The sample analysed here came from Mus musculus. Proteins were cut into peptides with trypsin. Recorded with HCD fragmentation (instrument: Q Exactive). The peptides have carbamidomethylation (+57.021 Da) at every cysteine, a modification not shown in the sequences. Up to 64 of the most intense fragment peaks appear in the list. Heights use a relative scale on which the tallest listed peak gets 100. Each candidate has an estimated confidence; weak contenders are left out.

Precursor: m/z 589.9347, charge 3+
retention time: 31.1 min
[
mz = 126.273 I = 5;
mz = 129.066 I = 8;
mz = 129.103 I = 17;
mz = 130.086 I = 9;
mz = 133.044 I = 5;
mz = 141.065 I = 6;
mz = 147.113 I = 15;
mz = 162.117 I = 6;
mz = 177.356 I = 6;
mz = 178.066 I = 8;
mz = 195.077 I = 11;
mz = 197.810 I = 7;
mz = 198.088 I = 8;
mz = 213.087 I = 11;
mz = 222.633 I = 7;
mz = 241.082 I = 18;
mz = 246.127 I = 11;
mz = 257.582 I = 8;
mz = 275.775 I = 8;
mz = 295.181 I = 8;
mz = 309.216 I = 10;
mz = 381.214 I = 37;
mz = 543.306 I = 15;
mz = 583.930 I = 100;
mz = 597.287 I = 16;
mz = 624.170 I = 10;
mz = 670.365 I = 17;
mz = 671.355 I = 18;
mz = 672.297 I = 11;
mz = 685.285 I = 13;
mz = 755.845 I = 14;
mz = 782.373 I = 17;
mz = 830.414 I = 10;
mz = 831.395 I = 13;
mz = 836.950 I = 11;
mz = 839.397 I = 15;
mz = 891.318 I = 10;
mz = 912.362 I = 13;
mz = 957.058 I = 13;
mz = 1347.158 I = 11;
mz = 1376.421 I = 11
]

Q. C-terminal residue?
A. K = lysine.

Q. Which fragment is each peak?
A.
147.113,y1
381.214,y3
597.287,y5
782.373,y7
839.397,y8
755.845,y13^2+
672.297,b5
129.103,y1-H2O
130.086,y1-NH3
241.082,b2-NH3
912.362,b7-NH3
685.285,b12-H2O^2+
583.930,precursor-H2O^3+

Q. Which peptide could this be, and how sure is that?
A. QEEERQEGGQSESFK
Confidence: 99%

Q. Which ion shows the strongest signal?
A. Ion precursor-H2O^3+ is the peak at m/z 583.930: the whole peptide after loss of water.